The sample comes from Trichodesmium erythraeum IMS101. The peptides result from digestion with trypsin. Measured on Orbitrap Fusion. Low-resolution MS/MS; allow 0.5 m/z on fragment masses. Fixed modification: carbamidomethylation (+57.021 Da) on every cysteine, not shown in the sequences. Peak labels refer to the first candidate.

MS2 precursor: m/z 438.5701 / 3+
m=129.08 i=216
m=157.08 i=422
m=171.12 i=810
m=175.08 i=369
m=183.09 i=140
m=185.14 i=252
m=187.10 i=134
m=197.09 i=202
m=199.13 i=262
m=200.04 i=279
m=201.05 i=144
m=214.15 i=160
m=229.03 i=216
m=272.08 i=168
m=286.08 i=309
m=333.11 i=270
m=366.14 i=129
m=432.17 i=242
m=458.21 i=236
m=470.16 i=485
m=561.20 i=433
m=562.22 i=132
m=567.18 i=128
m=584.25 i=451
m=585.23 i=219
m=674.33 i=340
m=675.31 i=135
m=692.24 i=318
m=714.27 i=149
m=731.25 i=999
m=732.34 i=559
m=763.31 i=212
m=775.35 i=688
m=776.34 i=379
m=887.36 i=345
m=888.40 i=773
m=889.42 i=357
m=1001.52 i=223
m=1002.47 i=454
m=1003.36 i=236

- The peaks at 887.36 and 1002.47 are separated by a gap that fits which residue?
  The distance between the peaks is 115.11, which fits the residue mass of aspartate (D), 115.03.

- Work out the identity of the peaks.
  731.25  y6+
171.12  a2+
732.34  y6+ 13C
470.16  y4+
1002.47  y9+
584.25  y5+
561.20  b11-H2O++
157.08  y1-H2O+
175.08  y1+
887.36  y8+
333.11  y3+
199.13  b2+
1003.36  y9+ 13C
585.23  y5+ 13C
214.15  b4++
714.27  y6-NH3+
366.14  y6++ or b7++
567.18  y5-NH3+

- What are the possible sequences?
  VVLDGVFNHASR
Match confidence: 99%
Competing matches: none

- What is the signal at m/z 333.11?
  The ion y3+ gives the peak at m/z 333.11; it corresponds to the last 3 residues (ASR), charge 1+.

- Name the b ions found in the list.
  b2 and b4.

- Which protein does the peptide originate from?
  Alpha amylase, catalytic region (Tery_4392, Q10WJ4), residues 125 to 136.

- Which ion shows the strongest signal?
  Ion: y6+. m/z: 731.25. Corresponds to the last 6 residues (FNHASR), charge 1+.